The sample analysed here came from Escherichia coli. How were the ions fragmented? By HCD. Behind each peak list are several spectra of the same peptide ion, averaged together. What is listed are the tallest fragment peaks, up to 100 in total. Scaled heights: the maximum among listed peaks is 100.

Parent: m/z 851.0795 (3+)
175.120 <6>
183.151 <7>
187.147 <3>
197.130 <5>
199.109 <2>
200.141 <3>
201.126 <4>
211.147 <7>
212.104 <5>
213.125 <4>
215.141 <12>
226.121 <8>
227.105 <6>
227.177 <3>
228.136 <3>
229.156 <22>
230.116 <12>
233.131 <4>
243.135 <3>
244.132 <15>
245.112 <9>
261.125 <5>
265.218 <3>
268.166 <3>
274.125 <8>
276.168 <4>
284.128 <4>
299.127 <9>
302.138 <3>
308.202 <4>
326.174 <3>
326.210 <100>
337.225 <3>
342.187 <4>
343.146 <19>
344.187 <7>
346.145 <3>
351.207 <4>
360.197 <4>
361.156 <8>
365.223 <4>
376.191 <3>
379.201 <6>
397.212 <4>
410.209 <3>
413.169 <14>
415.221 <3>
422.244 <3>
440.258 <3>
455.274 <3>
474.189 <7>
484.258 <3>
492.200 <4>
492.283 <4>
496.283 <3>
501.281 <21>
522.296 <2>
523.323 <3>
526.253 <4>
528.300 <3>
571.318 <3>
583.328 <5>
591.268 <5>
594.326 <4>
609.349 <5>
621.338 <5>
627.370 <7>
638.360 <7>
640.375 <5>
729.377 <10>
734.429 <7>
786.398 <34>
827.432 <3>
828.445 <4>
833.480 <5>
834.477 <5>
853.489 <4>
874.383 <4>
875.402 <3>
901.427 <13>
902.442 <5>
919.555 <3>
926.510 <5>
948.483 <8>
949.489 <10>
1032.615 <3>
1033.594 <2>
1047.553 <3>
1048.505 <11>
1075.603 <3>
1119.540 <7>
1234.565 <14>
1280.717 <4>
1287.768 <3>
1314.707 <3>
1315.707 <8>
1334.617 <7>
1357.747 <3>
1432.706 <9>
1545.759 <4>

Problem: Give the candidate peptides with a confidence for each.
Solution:
1. [+27.9949]-VMSM[+15.9949]VDSVLLVVDAFDGPMPQTR 85%
2. VMS[+27.9949]M[+15.9949]VDSVLLVVDAFDGPMPQTR 10%

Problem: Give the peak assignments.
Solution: y7 at 786.40; y4 at 501.28; y11 at 1234.57; y8 at 901.43; y9 at 1048.51; y6 at 729.38; b13 at 1432.71; b10 at 1119.54; y1 at 175.12; y8 isotope at 902.44; y2 at 276.17; internal-VDS-18 at 284.13; b3 at 346.15; internal-DSVL at 415.22; y4-17 at 484.26; internal-VDS at 302.14